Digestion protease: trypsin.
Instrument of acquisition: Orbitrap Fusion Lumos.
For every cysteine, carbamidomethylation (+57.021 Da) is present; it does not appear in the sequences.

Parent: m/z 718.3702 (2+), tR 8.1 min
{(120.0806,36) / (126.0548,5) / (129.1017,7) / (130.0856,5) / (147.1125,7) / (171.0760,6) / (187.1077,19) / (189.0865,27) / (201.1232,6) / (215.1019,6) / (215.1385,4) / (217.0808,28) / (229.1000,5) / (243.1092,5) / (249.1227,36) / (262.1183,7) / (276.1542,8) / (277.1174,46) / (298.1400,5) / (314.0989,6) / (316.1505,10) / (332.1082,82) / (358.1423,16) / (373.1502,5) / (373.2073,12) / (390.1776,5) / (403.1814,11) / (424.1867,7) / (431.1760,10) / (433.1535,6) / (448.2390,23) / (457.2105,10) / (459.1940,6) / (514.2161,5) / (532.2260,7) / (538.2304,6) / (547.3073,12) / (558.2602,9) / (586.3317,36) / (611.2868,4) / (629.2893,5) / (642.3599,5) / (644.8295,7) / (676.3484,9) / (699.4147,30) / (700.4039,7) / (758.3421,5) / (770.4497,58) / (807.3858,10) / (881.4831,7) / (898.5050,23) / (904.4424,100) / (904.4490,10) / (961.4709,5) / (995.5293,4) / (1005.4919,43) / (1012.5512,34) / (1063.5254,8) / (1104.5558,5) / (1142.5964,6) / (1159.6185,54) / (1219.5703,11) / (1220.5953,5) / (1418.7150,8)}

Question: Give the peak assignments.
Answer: 147.11: y1 +K | 276.15: y2 +E | 373.21: y3 +P | 586.33: y5 +GR | 699.41: y6 +L | 770.45: y7 +A | 898.51: y8 +Q | 1012.55: y9 +N | 1159.62: y10 +F | 644.83: y11²⁺ +E | 277.12: b2 +FE | 424.19: b3 +F | 538.23: b4 +N | 1063.53: b9 | 129.10: y1-H2O | 130.09: y1-NH3 | 881.48: y8-NH3 | 995.53: y9-NH3 | 249.12: a2 | 243.11: NQ internal | 262.12: FN internal | 390.18: FNQ internal | 120.08: imm. F

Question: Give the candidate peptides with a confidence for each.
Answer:
- FEFNQALGRPEK | 99%
Probably co-isolated: SEDVTPMEVTAEK, 2+, precursor 718.34. Ions: 217.08: b2 | 332.11: b3 | 431.18: b4 | 448.24: y4 | 532.23: b5 | 547.31: y5 | 676.35: y6 | 807.39: y7 | 904.44: y8 | 1005.49: y9 | 1104.56: y10